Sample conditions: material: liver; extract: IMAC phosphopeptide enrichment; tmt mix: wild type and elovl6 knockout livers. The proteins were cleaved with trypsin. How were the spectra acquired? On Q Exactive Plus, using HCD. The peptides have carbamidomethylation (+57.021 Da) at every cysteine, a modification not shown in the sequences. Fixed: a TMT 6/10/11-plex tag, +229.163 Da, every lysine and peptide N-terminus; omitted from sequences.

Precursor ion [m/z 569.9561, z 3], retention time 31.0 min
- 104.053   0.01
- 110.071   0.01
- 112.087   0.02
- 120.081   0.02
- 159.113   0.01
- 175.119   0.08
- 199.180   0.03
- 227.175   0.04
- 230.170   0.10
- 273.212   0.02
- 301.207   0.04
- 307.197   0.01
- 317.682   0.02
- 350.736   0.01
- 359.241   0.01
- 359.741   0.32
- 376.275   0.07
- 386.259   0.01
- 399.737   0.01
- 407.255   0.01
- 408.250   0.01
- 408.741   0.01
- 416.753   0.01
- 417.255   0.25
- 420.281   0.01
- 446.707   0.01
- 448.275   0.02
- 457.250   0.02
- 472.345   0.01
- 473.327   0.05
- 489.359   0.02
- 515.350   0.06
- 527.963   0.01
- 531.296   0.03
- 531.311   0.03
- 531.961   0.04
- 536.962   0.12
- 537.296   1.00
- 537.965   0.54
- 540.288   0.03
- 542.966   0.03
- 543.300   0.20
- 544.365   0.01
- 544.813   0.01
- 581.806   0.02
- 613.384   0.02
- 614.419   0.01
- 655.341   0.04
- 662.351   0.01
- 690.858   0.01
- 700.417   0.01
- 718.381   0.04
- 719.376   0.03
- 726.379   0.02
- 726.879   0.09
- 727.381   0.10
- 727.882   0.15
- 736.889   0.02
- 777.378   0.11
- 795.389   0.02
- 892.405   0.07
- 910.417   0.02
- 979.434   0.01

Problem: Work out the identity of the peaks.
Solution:
175.119  y1 +R
359.741  y4++ +SVK
417.255  y5++ +D
540.288  y7++ +MD
301.207  b1 +A
448.275  b2 +F
515.350  y2-NH3
614.419  y3-NH3
350.736  y4-H2O++
408.250  y5-H2O++
408.741  y5-NH3++
581.806  y8-H3PO4++
655.341  y9-H3PO4++
531.311  b3-H3PO4
662.351  b4-H3PO4
777.378  b5-H3PO4
892.405  b6-H3PO4
979.434  b7-H3PO4
718.381  b9-H3PO4++
273.212  a1
420.281  a2
537.296  parent-H3PO4+++
544.365  internal SVK
104.053  imm(M)
112.087  imm(R-NH3)
120.081  imm(F)
230.170  intact tag

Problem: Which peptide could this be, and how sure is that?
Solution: AFT[Phospho]MDDSVKR [confident, 99%]

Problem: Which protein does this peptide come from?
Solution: LIM domain only protein 7 isoform X1 (lmo7a, A0A8M9QJL3), residues 1089 to 1098.